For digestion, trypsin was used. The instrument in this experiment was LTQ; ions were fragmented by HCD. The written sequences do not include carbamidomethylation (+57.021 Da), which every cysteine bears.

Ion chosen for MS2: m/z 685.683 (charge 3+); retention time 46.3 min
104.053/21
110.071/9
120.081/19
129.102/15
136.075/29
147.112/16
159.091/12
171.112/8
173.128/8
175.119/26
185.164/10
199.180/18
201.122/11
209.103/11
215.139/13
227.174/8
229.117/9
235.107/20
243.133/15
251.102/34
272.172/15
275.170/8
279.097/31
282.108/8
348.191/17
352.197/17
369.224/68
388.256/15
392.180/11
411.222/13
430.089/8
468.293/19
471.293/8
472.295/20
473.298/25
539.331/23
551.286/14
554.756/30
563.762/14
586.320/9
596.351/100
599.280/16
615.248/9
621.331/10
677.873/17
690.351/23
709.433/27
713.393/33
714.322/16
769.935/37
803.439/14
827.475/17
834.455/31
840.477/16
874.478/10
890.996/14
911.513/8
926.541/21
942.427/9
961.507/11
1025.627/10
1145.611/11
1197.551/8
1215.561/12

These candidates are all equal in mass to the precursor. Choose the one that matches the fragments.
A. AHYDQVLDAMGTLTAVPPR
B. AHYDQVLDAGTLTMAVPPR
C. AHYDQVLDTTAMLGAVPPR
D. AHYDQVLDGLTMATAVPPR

AHYDQVLDTTAMLGAVPPR, candidate C. Ion types: b and y; matched: 10 for A, 9 for B, 14 for C and 9 for D.

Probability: 0.99
Ion assignments: 175.119 -> y1; 272.172 -> y2; 369.224 -> y3; 468.293 -> y4; 539.331 -> y5; 596.351 -> y6; 709.433 -> y7; 840.477 -> y8; 911.513 -> y9; 209.103 -> b2; 615.248 -> b5; 714.322 -> b6; 942.427 -> b8; 1215.561 -> b11; 352.197 -> y3-NH3; 563.762 -> b10-H2O++; 1197.551 -> b11-H2O; 599.280 -> b11-H2O++; 171.112 -> internal LG; 201.122 -> internal LD-CO; 229.117 -> internal LD; 251.102 -> internal YD-CO; 279.097 -> internal YD; 104.053 -> Imm-M; 110.071 -> Imm-H; 136.075 -> Imm-Y